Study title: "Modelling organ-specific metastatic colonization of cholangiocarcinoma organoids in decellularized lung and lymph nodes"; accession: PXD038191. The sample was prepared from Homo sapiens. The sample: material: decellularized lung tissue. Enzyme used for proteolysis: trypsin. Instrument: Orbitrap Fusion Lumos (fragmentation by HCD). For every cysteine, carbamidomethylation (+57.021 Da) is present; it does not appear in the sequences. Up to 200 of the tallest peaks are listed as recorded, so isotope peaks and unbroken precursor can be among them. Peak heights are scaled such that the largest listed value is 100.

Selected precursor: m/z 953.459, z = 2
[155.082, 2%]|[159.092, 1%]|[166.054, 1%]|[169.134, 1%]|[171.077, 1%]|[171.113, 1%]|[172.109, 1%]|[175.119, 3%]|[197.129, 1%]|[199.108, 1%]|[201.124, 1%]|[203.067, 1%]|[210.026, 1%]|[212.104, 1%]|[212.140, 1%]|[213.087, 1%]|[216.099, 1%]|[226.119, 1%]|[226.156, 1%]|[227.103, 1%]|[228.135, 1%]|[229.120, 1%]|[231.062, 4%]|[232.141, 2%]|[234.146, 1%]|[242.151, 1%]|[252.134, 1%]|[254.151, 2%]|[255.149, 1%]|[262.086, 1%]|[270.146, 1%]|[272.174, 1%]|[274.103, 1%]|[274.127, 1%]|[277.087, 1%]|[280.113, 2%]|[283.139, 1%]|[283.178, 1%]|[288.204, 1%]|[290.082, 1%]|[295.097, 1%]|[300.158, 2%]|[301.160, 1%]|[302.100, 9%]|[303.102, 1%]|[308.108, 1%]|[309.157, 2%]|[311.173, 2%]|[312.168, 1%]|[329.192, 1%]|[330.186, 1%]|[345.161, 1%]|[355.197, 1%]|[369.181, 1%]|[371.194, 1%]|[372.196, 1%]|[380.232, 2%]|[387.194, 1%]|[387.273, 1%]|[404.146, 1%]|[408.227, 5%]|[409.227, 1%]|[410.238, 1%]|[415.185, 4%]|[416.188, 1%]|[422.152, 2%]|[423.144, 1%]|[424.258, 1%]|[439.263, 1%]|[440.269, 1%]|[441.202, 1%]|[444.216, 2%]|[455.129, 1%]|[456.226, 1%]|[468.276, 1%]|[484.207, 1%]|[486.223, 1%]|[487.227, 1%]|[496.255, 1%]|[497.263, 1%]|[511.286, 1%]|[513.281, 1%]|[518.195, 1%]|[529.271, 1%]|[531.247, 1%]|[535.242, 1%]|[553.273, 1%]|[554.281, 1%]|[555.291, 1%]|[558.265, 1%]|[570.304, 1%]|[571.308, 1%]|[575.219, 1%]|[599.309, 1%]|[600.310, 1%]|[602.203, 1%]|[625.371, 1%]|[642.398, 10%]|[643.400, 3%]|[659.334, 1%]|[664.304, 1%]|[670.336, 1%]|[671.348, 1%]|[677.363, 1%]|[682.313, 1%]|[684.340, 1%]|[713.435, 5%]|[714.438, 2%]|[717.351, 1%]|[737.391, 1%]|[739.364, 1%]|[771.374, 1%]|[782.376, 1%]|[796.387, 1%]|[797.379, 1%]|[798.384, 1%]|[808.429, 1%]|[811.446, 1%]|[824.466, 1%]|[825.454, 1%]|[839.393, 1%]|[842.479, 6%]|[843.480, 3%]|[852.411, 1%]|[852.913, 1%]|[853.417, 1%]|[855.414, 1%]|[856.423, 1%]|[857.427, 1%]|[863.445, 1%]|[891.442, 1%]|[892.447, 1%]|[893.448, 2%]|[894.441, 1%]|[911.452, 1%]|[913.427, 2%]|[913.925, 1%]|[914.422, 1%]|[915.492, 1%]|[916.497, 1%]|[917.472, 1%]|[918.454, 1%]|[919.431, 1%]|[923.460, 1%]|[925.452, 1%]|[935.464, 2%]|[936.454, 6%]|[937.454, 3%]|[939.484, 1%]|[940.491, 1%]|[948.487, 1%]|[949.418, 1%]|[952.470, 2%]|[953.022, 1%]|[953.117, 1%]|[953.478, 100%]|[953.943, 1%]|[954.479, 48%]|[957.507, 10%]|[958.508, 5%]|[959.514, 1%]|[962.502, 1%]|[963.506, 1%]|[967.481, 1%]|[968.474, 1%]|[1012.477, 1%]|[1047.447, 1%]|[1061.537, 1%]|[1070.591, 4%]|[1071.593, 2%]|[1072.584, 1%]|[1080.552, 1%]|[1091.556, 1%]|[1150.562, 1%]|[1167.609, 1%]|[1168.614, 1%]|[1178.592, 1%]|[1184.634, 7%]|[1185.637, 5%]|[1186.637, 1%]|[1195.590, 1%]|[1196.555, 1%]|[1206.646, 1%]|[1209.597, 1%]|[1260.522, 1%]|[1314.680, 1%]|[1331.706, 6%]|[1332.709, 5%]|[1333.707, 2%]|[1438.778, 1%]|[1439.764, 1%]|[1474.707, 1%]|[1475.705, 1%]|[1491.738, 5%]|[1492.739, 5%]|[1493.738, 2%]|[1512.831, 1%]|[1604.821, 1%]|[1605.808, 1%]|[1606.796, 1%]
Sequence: DDALCFNIDEAPGTVLR, probability 99%
Molecular formula: C81H128N22O29S
Theoretical neutral mass: 1904.8938 Da
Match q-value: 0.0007
Organism: Homo sapiens
Marked peaks:
m/z 155.082: int(PG)
m/z 175.119: y1
m/z 201.124: int(TV)
m/z 203.067: a2
m/z 226.119: int(APG)
m/z 228.135: int(NI)
m/z 229.120: int(ID)
m/z 231.062: b2
m/z 274.103: a3
m/z 280.113: int(CF-CO)
m/z 288.204: y2
m/z 300.158: int(DAL)
m/z 301.160: int(DAL) 13C
m/z 302.100: b3
m/z 303.102: b3 13C
m/z 308.108: int(CF)
m/z 345.161: int(ALC)
m/z 355.197: int(PGTV)
m/z 387.273: y3
m/z 415.185: b4
m/z 416.188: b4 13C
m/z 422.152: int(CFN)
m/z 575.219: b5
m/z 625.371: y6-NH3
m/z 642.398: y6
m/z 643.400: y6 13C
m/z 713.435: y7
m/z 714.438: y7 13C
m/z 824.466: y8-H2O
m/z 825.454: y8-NH3
m/z 842.479: y8
m/z 843.480: y8 13C
m/z 949.418: b8
m/z 957.507: y9
m/z 958.508: y9 13C
m/z 959.514: y9 13C2
m/z 1070.591: y10
m/z 1071.593: y10 13C
m/z 1167.609: y11-NH3
m/z 1168.614: y11-NH3 13C
m/z 1184.634: y11
m/z 1185.637: y11 13C
m/z 1186.637: y11 13C2
m/z 1314.680: y12-NH3
m/z 1331.706: y12
m/z 1332.709: y12 13C
m/z 1333.707: y12 13C2
m/z 1474.707: y13-NH3
m/z 1475.705: y13-NH3 13C
m/z 1491.738: y13
m/z 1492.739: y13 13C
m/z 1493.738: y13 13C2
m/z 1604.821: y14